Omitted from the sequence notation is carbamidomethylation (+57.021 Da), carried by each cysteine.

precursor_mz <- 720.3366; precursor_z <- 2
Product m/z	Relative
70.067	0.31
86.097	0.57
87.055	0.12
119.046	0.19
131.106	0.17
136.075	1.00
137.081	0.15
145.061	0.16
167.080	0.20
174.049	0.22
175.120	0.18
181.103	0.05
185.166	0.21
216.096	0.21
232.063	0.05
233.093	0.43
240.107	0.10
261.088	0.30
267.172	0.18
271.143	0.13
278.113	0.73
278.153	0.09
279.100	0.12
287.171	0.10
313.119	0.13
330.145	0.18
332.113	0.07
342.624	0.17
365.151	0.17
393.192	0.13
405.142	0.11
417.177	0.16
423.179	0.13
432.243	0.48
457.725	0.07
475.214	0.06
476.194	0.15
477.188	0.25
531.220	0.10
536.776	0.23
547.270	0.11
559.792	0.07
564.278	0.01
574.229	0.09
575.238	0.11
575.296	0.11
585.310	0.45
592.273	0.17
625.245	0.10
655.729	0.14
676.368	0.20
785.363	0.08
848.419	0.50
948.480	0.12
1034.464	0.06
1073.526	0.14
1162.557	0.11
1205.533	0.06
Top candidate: YNSGAVPGFDPSTK, probability 90%
Mods: none | Mass error: -9.9 ppm | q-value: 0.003 | Protein: Malate synthase (BOLC2T06123H, A0A3P6CRC6) | Species: Brassica oleracea | Neutral mass: 1438.659 Da
What each peak is: 70.07 = immonium P | 87.06 = immonium N | 136.08 = immonium Y | 137.08 = immonium Y M+1 | 216.10 = internal SGA | 261.09 = b2-NH3 | 278.11 = b2 | 365.15 = b3 | 405.14 = b4-NH3 | 417.18 = internal PGFD | 432.24 = y4 | 547.27 = y5 | 564.28 = a6 | 575.24 = b6-NH3 | 592.27 = b6 | 848.42 = y8 | 1162.56 = y12

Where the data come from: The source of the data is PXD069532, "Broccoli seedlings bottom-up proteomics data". The specimen is from Brassica oleracea var. italica. Sample conditions: material: seedlings. Enzyme: trypsin. Spectra were acquired by HCD fragmentation; the instrument was 6550 iFunnel Q-TOF LC/MS.